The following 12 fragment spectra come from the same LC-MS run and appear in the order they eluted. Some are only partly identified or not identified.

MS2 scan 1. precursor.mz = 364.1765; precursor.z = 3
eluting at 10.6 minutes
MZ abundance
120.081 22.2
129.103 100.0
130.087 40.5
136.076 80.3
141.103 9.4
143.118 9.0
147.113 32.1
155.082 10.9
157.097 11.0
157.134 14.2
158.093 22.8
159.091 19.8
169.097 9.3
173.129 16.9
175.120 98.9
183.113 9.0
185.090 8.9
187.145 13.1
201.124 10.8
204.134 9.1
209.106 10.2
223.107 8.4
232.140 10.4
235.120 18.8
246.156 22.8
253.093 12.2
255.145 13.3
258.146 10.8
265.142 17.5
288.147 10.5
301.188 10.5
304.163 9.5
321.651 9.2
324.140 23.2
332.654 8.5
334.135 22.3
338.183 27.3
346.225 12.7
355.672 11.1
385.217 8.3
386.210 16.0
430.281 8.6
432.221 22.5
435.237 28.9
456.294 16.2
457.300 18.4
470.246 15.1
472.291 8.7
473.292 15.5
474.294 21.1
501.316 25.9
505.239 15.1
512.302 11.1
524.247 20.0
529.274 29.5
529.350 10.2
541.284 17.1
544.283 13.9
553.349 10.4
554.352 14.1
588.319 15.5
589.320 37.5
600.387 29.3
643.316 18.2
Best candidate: TM(ox)AAAGHPYR
Reliability: 0.75
Observed mass: 1089.508 Da
Peak labels:
m/z 175.120: y1
m/z 338.183: y2
m/z 435.237: y3
m/z 158.093: y1-NH3
m/z 185.090: b2-CH4SO
m/z 136.076: immonium Y

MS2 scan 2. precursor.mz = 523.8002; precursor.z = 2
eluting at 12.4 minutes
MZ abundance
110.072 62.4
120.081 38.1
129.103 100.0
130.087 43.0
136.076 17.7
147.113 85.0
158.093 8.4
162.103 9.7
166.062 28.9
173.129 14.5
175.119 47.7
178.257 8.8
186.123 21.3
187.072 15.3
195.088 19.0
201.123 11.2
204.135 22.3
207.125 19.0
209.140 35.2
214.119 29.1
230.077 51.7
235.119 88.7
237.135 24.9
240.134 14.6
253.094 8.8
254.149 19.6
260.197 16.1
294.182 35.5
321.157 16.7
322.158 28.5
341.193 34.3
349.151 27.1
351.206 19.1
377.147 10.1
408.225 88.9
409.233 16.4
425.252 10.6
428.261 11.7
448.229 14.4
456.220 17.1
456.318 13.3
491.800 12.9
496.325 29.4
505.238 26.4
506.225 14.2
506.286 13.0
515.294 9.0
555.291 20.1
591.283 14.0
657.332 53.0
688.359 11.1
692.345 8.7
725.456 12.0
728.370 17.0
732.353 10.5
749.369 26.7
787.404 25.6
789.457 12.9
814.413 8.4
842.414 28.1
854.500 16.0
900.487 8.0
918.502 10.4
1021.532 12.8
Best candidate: KEVM(ox)SPVIK
Reliability: 0.99
Precursor mass error: +1.6 ppm; Intensity explained: 24%; Bonds covered: 5 of 8; Observed mass: 1045.586 Da
Peak labels:
m/z 147.113: y1
m/z 260.197: y2
m/z 456.318: y4
m/z 789.457: y7
m/z 918.502: y8
m/z 591.283: b5
m/z 787.404: b7
m/z 900.487: b8
m/z 129.103: y1-H2O
m/z 130.087: y1-NH3
m/z 725.456: y7-CH4SO
m/z 854.500: y8-CH4SO
m/z 240.134: b2-H2O
m/z 491.800: prec-CH4SO 2+
m/z 515.294: prec-NH3 2+

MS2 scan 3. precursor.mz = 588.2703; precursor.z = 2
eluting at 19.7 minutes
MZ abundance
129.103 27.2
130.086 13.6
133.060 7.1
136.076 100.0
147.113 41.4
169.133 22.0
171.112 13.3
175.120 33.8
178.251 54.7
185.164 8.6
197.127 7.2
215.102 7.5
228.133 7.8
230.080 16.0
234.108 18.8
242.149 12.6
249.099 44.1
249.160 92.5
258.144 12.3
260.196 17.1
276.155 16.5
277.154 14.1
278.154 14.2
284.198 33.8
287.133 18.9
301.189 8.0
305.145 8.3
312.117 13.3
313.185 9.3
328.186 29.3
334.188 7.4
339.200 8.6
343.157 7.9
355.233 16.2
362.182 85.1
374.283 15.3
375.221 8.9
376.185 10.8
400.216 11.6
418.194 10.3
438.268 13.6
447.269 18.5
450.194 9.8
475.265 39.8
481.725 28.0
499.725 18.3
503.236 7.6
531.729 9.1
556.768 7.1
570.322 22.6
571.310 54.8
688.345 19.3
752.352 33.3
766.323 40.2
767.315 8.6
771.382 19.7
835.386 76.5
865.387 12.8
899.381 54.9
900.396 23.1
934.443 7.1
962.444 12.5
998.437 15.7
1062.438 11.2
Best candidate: LYM(ox)EM(ox)TVEK
Reliability: 0.99
Precursor mass error: +0.9 ppm; Intensity explained: 40%; Bonds covered: 6 of 8; Protein's organism: Moorella thermoacetica; Observed mass: 1174.526 Da
Peak labels:
m/z 147.113: y1
m/z 276.155: y2
m/z 375.221: y3
m/z 752.352: y6
m/z 899.381: y7
m/z 450.194: y7 2+
m/z 1062.438: y8
m/z 531.729: y8 2+
m/z 277.154: b2
m/z 900.396: b7
m/z 129.103: y1-H2O
m/z 130.086: y1-NH3
m/z 258.144: y2-H2O
m/z 688.345: y6-CH4SO
m/z 835.386: y7-CH4SO
m/z 418.194: y7-CH4SO 2+
m/z 499.725: y8-CH4SO 2+
m/z 249.160: a2
m/z 136.076: immonium Y

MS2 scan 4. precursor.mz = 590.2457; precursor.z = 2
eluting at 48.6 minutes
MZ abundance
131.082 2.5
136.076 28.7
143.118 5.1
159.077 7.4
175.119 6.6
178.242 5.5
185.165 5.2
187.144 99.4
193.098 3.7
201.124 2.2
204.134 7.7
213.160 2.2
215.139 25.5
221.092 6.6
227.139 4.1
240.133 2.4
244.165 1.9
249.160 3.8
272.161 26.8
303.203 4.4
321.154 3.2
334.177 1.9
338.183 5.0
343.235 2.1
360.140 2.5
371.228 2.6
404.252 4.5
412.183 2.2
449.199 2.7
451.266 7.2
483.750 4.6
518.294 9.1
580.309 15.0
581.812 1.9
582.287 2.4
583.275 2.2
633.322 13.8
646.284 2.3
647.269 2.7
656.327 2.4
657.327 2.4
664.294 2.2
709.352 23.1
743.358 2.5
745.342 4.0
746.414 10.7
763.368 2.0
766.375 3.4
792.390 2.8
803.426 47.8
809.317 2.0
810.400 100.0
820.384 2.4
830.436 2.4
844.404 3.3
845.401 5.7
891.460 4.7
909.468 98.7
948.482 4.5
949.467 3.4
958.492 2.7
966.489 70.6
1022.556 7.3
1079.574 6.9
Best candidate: APAMPPGGGM(ox)DY
Reliability: 0.60
Observed mass: 1178.477 Da
Peak labels:
m/z 809.317: y8
m/z 240.133: b3
m/z 136.076: immonium Y
Likely interfering peptide: TGIVTEEIYR (2+, m/z 590.82): b2 159.077, y1 175.119, b3 272.161, y2 338.183, b4 371.228, y3 451.266, y4 580.309, y5 709.352, y6 810.400, y7 909.468, y8 1022.556, y9 1079.574

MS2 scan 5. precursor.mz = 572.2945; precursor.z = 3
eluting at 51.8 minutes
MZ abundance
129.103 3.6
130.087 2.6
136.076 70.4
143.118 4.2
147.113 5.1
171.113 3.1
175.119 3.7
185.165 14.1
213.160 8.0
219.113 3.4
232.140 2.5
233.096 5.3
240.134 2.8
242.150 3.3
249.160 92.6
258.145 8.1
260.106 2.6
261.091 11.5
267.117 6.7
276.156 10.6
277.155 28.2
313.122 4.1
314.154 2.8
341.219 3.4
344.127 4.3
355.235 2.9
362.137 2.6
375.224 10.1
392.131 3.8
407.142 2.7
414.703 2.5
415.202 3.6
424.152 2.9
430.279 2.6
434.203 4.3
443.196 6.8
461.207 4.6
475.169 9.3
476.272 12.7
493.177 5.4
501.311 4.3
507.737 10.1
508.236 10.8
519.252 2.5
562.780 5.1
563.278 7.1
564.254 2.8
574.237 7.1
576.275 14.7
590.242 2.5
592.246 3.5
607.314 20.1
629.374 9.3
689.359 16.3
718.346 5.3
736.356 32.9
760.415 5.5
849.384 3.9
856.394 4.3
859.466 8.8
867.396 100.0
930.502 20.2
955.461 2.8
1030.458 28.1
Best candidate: YLGGHNDVVMGAAIAAR
Reliability: 0.90
Precursor mass error: -0.2 ppm; Intensity explained: 32%; Bonds covered: 7 of 16; Observed mass: 1713.862 Da
Peak labels:
m/z 175.119: y1
m/z 430.279: y4
m/z 501.311: y5
m/z 629.374: y7
m/z 760.415: y8
m/z 277.155: b2
m/z 856.394: b8
m/z 955.461: b9
m/z 249.160: a2
m/z 260.106: int MGA
m/z 136.076: immonium Y
Likely interfering peptide: LVAGILGTGEGR (2+, m/z 571.83): b2 213.160, y2 232.140, b4 341.219, y5 519.252, y6 576.275, y7 689.359, y9 859.466, y10 930.502

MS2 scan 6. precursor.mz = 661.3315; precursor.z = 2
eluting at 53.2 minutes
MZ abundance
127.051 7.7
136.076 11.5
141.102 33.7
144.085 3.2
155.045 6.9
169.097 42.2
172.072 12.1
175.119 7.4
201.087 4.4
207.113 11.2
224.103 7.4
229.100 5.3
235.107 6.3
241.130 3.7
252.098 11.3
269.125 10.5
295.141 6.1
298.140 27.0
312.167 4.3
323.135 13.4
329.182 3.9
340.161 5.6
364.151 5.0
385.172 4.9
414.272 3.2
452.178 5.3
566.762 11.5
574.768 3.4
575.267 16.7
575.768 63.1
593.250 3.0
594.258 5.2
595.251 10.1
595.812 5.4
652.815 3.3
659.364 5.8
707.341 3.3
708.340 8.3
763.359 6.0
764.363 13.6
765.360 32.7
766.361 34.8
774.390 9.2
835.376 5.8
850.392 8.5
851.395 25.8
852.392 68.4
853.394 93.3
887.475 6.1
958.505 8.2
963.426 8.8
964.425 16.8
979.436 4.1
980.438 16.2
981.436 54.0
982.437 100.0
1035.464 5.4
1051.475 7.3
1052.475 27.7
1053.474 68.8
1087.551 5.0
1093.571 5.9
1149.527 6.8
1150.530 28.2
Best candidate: AYEAIDFTHVR
Reliability: 0.90
Precursor mass error: +1.7 ppm; Intensity explained: 7%; Bonds covered: 6 of 10; Observed mass: 1320.648 Da
Peak labels:
m/z 175.119: y1
m/z 659.364: y5
m/z 774.390: y6
m/z 887.475: y7
m/z 958.505: y8
m/z 1087.551: y9
m/z 235.107: b2
m/z 364.151: b3
m/z 207.113: a2
m/z 652.815: prec-NH3 2+
m/z 136.076: immonium Y

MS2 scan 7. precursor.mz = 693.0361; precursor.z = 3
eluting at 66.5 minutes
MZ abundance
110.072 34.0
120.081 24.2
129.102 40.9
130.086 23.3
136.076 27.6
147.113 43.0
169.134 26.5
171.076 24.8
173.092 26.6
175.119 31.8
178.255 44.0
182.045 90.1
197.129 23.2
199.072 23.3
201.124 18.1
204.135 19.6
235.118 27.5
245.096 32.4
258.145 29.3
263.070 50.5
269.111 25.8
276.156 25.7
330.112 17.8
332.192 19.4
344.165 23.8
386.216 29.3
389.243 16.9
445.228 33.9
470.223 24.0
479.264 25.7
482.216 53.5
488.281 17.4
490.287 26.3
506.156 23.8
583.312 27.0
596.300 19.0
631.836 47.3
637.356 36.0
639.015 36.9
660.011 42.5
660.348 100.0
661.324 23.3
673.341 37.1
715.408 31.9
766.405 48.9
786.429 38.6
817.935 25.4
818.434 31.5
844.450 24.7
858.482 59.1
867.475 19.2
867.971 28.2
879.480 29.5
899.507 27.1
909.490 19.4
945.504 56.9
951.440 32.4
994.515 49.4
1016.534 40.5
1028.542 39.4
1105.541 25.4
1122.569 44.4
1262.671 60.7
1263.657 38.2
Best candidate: VPM(ox)VGTTIPHEIIGHFGAGK
Reliability: 0.99
Precursor mass error: +1.8 ppm; Intensity explained: 38%; Bonds covered: 14 of 19; Protein's organism: Moorella thermoacetica; Observed mass: 2076.086 Da
Peak labels:
m/z 147.113: y1
m/z 204.135: y2
m/z 332.192: y4
m/z 479.264: y5
m/z 673.341: y7
m/z 786.429: y8
m/z 899.507: y9
m/z 1028.542: y10
m/z 583.312: y11 2+
m/z 1262.671: y12
m/z 631.836: y12 2+
m/z 817.935: y16 2+
m/z 867.475: y17 2+
m/z 660.011: y19 3+
m/z 197.129: b2
m/z 344.165: b3
m/z 129.102: y1-H2O
m/z 130.086: y1-NH3
m/z 258.145: y3-NH3
m/z 858.482: y17-H2O 2+
m/z 169.134: a2
m/z 110.072: immonium H
m/z 120.081: immonium F
m/z 818.434: y16 2+ 13C
m/z 867.971: y17 2+ 13C
Likely interfering peptide: DM(ox)QDIEFTIEK (2+, m/z 692.82): b2 263.070, y2 276.156, y3 389.243, y4 490.287, b4 506.156, y5 637.356, y7 879.480, y8 994.515, y9 1122.569

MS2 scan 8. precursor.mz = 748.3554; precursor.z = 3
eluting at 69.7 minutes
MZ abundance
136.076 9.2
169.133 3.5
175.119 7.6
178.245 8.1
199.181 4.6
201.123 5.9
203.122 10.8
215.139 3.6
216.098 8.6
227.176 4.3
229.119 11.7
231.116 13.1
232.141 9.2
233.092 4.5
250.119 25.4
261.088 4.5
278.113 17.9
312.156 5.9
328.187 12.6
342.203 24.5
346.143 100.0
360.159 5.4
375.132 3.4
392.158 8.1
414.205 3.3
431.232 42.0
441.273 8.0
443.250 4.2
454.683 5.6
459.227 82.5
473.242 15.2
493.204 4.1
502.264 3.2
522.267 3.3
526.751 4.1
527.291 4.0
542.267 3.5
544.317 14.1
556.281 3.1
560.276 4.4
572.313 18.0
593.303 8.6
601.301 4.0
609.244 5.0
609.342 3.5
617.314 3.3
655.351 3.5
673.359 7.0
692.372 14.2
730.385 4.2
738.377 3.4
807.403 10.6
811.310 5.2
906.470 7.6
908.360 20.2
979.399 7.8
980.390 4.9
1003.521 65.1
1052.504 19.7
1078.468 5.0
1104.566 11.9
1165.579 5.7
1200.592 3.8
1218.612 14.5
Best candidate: TALSHVEAGADIVAPSDMMDGR
Reliability: 0.90
Precursor mass error: +3.8 ppm; Intensity explained: 13%; Bonds covered: 10 of 21; Observed mass: 2242.044 Da
Peak labels:
m/z 175.119: y1
m/z 232.141: y2
m/z 609.244: y5
m/z 811.310: y7
m/z 908.360: y8
m/z 454.683: y8 2+
m/z 979.399: y9
m/z 1078.468: y10
m/z 609.342: b6
m/z 738.377: b7
m/z 1052.504: b11
m/z 526.751: b11 2+
m/z 1165.579: b12

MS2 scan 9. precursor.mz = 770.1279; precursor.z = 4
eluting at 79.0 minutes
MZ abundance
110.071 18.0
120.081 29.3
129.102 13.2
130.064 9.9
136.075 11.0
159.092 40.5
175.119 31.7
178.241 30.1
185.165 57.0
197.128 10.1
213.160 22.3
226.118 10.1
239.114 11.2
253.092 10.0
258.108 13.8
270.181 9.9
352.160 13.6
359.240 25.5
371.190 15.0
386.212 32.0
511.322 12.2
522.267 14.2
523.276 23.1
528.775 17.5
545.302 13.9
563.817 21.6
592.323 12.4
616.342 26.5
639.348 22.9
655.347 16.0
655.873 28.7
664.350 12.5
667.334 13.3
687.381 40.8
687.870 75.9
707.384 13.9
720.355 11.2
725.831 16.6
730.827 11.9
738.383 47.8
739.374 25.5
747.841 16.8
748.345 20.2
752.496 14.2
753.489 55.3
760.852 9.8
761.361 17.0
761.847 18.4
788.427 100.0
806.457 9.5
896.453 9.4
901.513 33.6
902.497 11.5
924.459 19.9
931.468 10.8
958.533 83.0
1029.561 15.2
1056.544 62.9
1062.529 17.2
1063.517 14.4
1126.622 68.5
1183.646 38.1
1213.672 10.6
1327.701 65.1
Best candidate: HDLTTVAWFSQESSNPPQVM(ox)VALHPNR
Reliability: 0.90
Precursor mass error: -0.0 ppm; Intensity explained: 27%; Bonds covered: 12 of 26; Observed mass: 3076.482 Da
Peak labels:
m/z 175.119: y1
m/z 386.212: y3
m/z 523.276: y4
m/z 707.384: y6
m/z 806.457: y7
m/z 639.348: y11 2+
m/z 687.870: y12 2+
m/z 896.453: y16 2+
m/z 253.092: b2
m/z 667.334: b6
m/z 738.383: b7
m/z 924.459: b8
m/z 655.873: y12-CH4SO 2+
m/z 720.355: b7-H2O
m/z 110.071: immonium H
m/z 120.081: immonium F
m/z 159.092: immonium W

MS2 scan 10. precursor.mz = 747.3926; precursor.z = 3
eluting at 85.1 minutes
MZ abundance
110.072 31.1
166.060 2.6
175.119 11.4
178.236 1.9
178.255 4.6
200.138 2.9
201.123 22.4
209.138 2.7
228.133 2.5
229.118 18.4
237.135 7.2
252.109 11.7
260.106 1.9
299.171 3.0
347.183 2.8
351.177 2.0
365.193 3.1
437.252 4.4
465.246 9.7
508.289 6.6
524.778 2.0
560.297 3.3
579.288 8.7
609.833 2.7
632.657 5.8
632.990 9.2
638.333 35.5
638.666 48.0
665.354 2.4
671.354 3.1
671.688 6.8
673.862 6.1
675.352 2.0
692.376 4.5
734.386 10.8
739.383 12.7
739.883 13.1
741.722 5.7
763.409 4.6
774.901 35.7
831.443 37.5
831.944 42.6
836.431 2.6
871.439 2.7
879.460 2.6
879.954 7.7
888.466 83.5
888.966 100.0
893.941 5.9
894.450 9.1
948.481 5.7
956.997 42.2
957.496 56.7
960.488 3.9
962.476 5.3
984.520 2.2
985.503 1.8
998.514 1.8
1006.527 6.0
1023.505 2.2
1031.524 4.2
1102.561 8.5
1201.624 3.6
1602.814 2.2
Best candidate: DLVHNLAMQVAASRPEYVAR
Reliability: 0.99
Precursor mass error: +1.2 ppm; Intensity explained: 93%; Bonds covered: 14 of 19; Observed mass: 2239.156 Da
Peak labels:
m/z 175.119: y1
m/z 508.289: y4
m/z 734.386: y6
m/z 524.778: y9 2+
m/z 560.297: y10 2+
m/z 609.833: y11 2+
m/z 673.862: y12 2+
m/z 739.383: y13 2+
m/z 774.901: y14 2+
m/z 831.443: y15 2+
m/z 888.466: y16 2+
m/z 956.997: y17 2+
m/z 638.333: y17 3+
m/z 1006.527: y18 2+
m/z 671.354: y18 3+
m/z 229.118: b2
m/z 465.246: b4
m/z 579.288: b5
m/z 692.376: b6
m/z 763.409: b7
m/z 894.450: b8
m/z 948.481: b17 2+
m/z 960.488: y8-NH3
m/z 1031.524: y9-NH3
m/z 1102.561: y10-NH3
m/z 1201.624: y11-NH3
m/z 665.354: y12-NH3 2+
m/z 879.460: y16-H2O 2+
m/z 879.954: y16-NH3 2+
m/z 675.352: b6-NH3
m/z 201.123: a2
m/z 437.252: a4
m/z 741.722: prec-NH3 3+
m/z 200.138: int NL-CO
m/z 209.138: int VH-CO
m/z 228.133: int NL
m/z 237.135: int VH
m/z 252.109: int HN
m/z 260.106: int MQ
m/z 299.171: int NLA
m/z 351.177: int VHN
m/z 365.193: int HNL
m/z 110.072: immonium H
m/z 638.666: y17 3+ 13C
m/z 671.688: y18 3+ 13C
m/z 739.883: y13 2+ 13C
m/z 831.944: y15 2+ 13C
m/z 888.966: y16 2+ 13C
m/z 957.496: y17 2+ 13C

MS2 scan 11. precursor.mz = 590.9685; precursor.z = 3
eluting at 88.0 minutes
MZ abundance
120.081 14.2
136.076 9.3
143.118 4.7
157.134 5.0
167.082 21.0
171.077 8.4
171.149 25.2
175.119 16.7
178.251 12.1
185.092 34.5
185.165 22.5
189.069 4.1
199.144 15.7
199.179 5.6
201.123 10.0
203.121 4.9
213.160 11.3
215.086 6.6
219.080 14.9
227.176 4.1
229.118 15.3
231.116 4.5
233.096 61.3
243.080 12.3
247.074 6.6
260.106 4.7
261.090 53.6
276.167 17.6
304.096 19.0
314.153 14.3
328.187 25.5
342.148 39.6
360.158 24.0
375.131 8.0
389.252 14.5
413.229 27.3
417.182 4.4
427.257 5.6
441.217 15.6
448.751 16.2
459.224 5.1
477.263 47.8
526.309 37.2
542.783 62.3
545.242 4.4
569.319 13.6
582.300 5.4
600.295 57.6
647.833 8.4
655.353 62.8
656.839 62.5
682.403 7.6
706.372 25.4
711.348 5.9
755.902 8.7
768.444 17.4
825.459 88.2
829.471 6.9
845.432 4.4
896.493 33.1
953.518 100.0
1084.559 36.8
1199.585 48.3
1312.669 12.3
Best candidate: EMVVLDMGAGIEHLTR
Reliability: 0.99
Precursor mass error: +1.8 ppm; Intensity explained: 87%; Bonds covered: 14 of 15; Observed mass: 1769.884 Da
Peak labels:
m/z 175.119: y1
m/z 276.167: y2
m/z 389.252: y3
m/z 526.309: y4
m/z 655.353: y5
m/z 768.444: y6
m/z 825.459: y7
m/z 413.229: y7 2+
m/z 896.493: y8
m/z 448.751: y8 2+
m/z 953.518: y9
m/z 477.263: y9 2+
m/z 1084.559: y10
m/z 542.783: y10 2+
m/z 1199.585: y11
m/z 600.295: y11 2+
m/z 1312.669: y12
m/z 656.839: y12 2+
m/z 706.372: y13 2+
m/z 755.902: y14 2+
m/z 261.090: b2
m/z 360.158: b3
m/z 459.224: b4
m/z 647.833: y12-H2O 2+
m/z 243.080: b2-H2O
m/z 342.148: b3-H2O
m/z 441.217: b4-H2O
m/z 233.096: a2
m/z 171.149: int VV-CO
m/z 185.165: int VL-CO
m/z 189.069: int MG
m/z 199.144: int VV
m/z 201.123: int LD-CO
m/z 203.121: int MV-CO
m/z 213.160: int VL
m/z 219.080: int DM-CO
m/z 229.118: int LD
m/z 231.116: int MV
m/z 247.074: int DM
m/z 260.106: int MGA
m/z 304.096: int DMG
m/z 328.187: int VLD
m/z 375.131: int DMGA
m/z 417.182: int LDMG
m/z 427.257: int VVLD

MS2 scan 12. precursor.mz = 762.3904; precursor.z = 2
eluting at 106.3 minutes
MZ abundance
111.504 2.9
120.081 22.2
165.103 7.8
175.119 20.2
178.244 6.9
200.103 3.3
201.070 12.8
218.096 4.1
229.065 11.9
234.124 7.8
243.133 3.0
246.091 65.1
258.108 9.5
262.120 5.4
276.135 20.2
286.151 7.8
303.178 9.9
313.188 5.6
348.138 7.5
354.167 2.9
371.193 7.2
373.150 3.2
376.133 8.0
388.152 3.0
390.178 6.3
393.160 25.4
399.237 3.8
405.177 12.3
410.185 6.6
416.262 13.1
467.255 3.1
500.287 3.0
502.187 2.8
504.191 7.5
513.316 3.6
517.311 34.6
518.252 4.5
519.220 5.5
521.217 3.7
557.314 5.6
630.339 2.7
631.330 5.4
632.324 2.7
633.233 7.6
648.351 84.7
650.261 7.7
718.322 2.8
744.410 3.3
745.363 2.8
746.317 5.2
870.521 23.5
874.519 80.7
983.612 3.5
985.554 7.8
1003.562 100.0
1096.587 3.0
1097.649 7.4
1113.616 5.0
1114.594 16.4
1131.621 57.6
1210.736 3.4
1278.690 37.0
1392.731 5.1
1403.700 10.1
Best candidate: MNFQELIMTLQR
Reliability: 0.99
Precursor mass error: +1.7 ppm; Intensity explained: 85%; Bonds covered: 10 of 11; Observed mass: 1522.766 Da
Peak labels:
m/z 175.119: y1
m/z 303.178: y2
m/z 416.262: y3
m/z 517.311: y4
m/z 648.351: y5
m/z 874.519: y7
m/z 1003.562: y8
m/z 1131.621: y9
m/z 1278.690: y10
m/z 1392.731: y11
m/z 246.091: b2
m/z 393.160: b3
m/z 521.217: b4
m/z 650.261: b5
m/z 286.151: y2-NH3
m/z 399.237: y3-NH3
m/z 500.287: y4-NH3
m/z 630.339: y5-H2O
m/z 631.330: y5-NH3
m/z 744.410: y6-NH3
m/z 985.554: y8-H2O
m/z 1113.616: y9-H2O
m/z 1114.594: y9-NH3
m/z 557.314: y9-H2O 2+
m/z 229.065: b2-NH3
m/z 376.133: b3-NH3
m/z 504.191: b4-NH3
m/z 633.233: b5-NH3
m/z 746.317: b6-NH3
m/z 218.096: a2
m/z 234.124: int NF-CO
m/z 243.133: int EL
m/z 258.108: int QE
m/z 262.120: int NF
m/z 276.135: int FQ
m/z 371.193: int QEL
m/z 390.178: int NFQ
m/z 405.177: int FQE
m/z 519.220: int NFQE
m/z 120.081: immonium F
Likely interfering peptide: QALLNLPFLPAGLR (2+, m/z 761.96): b2 200.103, b3 313.188, y5 513.316, y8 870.521, y9 983.612, y10 1097.649, y11 1210.736

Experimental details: Organism of origin: Moorella thermoacetica ATCC 39073. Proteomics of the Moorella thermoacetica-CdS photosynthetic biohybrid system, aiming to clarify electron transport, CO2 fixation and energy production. Conditions of this sample: strain: ATCC 39073. Proteins were subjected to digestion with trypsin. Instrument: Orbitrap Fusion Lumos; fragmentation: HCD.